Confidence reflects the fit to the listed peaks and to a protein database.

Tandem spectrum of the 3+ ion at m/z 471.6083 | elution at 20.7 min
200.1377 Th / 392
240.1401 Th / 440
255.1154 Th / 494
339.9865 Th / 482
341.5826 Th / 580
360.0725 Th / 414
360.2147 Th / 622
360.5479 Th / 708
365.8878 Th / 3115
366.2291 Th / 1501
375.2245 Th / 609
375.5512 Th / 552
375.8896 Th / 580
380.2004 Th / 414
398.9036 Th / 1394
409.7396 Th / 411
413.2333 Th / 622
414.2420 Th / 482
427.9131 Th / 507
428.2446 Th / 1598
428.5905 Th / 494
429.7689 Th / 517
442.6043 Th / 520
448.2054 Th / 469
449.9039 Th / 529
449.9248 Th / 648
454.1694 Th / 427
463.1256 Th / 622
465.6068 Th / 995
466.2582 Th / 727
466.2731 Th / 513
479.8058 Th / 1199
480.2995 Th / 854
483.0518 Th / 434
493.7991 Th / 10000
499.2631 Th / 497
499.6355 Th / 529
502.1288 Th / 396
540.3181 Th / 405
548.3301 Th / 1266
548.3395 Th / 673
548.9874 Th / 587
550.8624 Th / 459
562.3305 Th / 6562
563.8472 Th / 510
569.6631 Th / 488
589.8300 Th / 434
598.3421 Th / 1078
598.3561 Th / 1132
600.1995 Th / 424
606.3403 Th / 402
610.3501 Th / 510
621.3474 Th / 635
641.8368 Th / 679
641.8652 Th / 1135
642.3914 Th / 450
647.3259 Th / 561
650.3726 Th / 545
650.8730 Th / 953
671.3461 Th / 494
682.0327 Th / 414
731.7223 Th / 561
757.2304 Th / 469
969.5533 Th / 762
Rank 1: RIRTFLAQHASL (fairly confident)
Molecular formula: C63H105N21O16 | Monoisotopic mass: 1411.8048 Da | Intensity explained: 32% | Bond coverage: 3 of 11 | Source protein: Transcription and mRNA export factor ENY2 (Eny2, Q9JIX0) | Position in protein: 90-101 | Order not shown by the fragments: R1-A7, A10-L12
What each peak is:
mz,ion
429.7689,b7²⁺
465.6068,parent-H2O³⁺
493.7991,b8²⁺
562.3305,b9²⁺
969.5533,b8-NH3

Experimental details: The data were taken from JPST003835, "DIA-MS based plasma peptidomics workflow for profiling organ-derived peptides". The sample was taken from Mus musculus. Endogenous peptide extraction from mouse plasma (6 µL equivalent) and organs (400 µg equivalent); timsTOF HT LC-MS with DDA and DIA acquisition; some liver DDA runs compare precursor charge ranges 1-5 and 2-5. Experimental condition: material: liver; extract: endogenous peptide extract. Protease: none. The instrument in this experiment was timsTOF HT.